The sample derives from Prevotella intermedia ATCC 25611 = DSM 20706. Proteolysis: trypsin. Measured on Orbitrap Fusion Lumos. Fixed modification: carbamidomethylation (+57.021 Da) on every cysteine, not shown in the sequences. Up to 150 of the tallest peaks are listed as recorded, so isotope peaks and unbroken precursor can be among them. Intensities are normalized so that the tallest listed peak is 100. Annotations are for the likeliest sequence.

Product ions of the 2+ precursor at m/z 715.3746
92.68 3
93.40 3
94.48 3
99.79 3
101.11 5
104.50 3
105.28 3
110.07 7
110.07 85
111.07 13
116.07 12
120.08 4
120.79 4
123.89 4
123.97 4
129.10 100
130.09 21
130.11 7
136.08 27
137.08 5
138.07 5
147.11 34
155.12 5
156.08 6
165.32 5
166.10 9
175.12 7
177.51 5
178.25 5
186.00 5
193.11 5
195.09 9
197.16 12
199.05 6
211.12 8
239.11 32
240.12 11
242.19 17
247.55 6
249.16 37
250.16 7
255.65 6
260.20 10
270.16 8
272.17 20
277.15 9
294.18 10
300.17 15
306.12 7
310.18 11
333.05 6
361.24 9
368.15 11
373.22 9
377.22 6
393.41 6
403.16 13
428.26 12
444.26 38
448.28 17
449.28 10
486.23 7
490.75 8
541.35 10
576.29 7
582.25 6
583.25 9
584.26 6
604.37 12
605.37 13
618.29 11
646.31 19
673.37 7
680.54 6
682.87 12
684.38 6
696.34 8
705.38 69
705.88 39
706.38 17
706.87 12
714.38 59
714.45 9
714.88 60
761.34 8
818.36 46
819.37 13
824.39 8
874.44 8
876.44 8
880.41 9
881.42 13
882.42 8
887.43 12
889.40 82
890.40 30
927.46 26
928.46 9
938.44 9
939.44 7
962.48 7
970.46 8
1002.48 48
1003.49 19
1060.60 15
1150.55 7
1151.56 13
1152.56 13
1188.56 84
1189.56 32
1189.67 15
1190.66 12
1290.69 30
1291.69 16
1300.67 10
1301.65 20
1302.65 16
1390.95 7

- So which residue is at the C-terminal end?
  The residue is arginine (R).

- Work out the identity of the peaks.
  {"1188.56": "y11", "889.40": "y9", "1002.48": "y10", "818.36": "y8", "444.26": "y4", "1189.56": "y11 isotope", "890.40": "y9 isotope", "1301.65": "y12", "646.31": "y6", "1003.49": "y10 isotope", "242.19": "b2", "1302.65": "y12 isotope", "819.37": "y8 isotope", "428.26": "b3", "541.35": "b4", "373.22": "y3", "761.34": "y7", "175.12": "y1", "101.11": "a1"}

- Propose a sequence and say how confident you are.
  KIWIAGDSDAPTR (99%)

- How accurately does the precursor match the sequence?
  The deviation from the calculated m/z of 715.3753 is -1.0 ppm.

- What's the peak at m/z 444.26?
  It is y4 at m/z 444.26: the last 4 residues (APTR), charge 1+.

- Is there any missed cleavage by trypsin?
  Total missed: 1 (after K1).

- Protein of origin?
  Peptidase (CTM62_11210, A0A2D3L9R7), residues 128 to 140; it is shared, with other genes numbering 2.